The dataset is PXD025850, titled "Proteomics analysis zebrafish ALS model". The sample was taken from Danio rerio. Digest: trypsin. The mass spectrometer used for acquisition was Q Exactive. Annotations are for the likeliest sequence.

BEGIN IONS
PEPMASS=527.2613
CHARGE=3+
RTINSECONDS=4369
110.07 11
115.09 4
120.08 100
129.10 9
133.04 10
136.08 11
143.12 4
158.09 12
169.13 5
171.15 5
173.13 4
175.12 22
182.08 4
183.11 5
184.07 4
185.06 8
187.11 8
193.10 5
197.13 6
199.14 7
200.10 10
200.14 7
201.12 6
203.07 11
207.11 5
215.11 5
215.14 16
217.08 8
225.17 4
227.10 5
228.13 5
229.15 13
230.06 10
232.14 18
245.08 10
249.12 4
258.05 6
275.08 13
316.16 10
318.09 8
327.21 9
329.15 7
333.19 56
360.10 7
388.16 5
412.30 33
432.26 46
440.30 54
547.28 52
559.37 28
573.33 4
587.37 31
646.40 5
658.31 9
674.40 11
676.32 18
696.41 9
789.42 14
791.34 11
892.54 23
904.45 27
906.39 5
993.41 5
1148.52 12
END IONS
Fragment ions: 120.08 -> immonium F; 158.09 -> y(1)-NH3; 173.13 -> int(VT-CO); 175.12 -> y(1); 183.11 -> int(VT-H2O); 185.06 -> int(SD-H2O); 201.12 -> int(VT); 203.07 -> int(SD); 215.11 -> y(2)-NH3; 217.08 -> int(DE-CO); 232.14 -> y(2); 245.08 -> int(DE); 316.16 -> y(3)-NH3; 318.09 -> int(SDD); 327.21 -> b(3); 333.19 -> y(3); 360.10 -> int(DDE); 412.30 -> a(4); 432.26 -> y(4); 440.30 -> b(4); 547.28 -> y(5); 587.37 -> b(5); 646.40 -> a(6); 658.31 -> y(6)-H2O; 674.40 -> b(6); 676.32 -> y(6); 789.42 -> b(7); 791.34 -> y(7); 904.45 -> b(8); 993.41 -> y(9); 1148.52 -> b(10)
Leading candidate: RIGIFSDDEDVTGR
Reliability: 0.99
Modifications: none | Matched intensity: 70% | Bond coverage: 11 of 13 | Protein: Calcium-transporting ATPase (atp2a1, Q642Z0) | Residues the ladder does not order: R1-G3